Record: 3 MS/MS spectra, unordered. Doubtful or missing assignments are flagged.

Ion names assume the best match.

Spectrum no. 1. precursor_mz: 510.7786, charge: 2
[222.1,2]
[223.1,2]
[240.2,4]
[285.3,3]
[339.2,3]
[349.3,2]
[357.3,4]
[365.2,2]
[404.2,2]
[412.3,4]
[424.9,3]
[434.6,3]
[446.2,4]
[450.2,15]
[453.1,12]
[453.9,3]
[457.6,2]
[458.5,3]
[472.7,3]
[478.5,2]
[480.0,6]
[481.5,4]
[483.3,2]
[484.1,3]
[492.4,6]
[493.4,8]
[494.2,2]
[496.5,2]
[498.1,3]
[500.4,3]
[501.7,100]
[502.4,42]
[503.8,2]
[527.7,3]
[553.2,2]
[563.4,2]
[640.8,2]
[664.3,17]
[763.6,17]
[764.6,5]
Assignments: 240.2 b2-H2O, 339.2 b3-H2O, 357.3 b3, 450.2 y3, 458.5 b4, 501.7 precursor-H2O^2, 664.3 y5, 763.6 y6, 764.6 y6 isotope
Match: EKVTITC(+71.04)R [75%]

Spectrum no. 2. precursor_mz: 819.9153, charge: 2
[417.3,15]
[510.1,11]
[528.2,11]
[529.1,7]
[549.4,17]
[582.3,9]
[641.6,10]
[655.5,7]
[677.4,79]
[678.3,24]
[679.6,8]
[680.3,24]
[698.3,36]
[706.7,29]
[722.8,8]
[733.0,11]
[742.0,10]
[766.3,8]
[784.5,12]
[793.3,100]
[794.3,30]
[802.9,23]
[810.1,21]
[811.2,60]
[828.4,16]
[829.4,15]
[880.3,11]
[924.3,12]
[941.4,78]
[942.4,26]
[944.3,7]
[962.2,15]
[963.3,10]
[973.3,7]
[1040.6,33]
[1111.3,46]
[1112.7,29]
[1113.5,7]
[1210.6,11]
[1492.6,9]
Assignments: 417.3 y3, 510.1 b7-H2O, 528.2 b7, 677.4 y5, 678.3 y5 isotope, 680.3 b9-H2O, 698.3 b9, 706.7 y13^2, 733.0 y14-H2O^2, 742.0 y14^2, 811.2 precursor-H2O^2, 828.4 y6, 924.3 y7-NH3, 941.4 y7, 942.4 y7 isotope, 944.3 b11-H2O, 1040.6 y8, 1111.3 y9, 1210.6 y10, 1492.6 b15
Match: GVAGGSVAVLC(+47.98)PYNRK [90%]
Formula: C69H115N21O23S | Calculated mass: 1637.8195 Da | Bond coverage: 10 of 15 | Organism: Homo sapiens

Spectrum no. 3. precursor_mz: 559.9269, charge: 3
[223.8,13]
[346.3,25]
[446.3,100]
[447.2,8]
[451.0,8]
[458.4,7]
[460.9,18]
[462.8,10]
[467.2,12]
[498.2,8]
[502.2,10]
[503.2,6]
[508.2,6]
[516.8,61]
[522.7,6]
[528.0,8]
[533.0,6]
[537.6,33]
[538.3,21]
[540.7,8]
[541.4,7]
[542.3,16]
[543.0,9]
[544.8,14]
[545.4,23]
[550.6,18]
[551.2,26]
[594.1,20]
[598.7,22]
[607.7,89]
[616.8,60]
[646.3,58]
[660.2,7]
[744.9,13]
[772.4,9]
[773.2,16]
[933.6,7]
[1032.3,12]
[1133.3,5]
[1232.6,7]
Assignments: 223.8 y3^2, 446.3 y3, 447.2 y3 isotope, 458.4 b8-H2O^2, 467.2 b8^2, 498.2 b4-H2O, 516.8 b9^2, 538.3 y9^2, 545.4 y4, 607.7 b11-H2O^2, 616.8 b11^2, 646.3 y5, 933.6 b8, 1032.3 b9, 1133.3 b10, 1232.6 b11
Match: HYTNSSQDVTVPC(+57.02)R(+14.02) [40%]

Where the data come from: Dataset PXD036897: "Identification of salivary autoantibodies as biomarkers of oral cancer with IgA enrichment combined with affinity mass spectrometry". The sample analysed here came from Homo sapiens. The digest was prepared with trypsin. Mass spectrometer LTQ Orbitrap XL, fragmentation CID. MS2 resolution: low (0.5 m/z tolerance).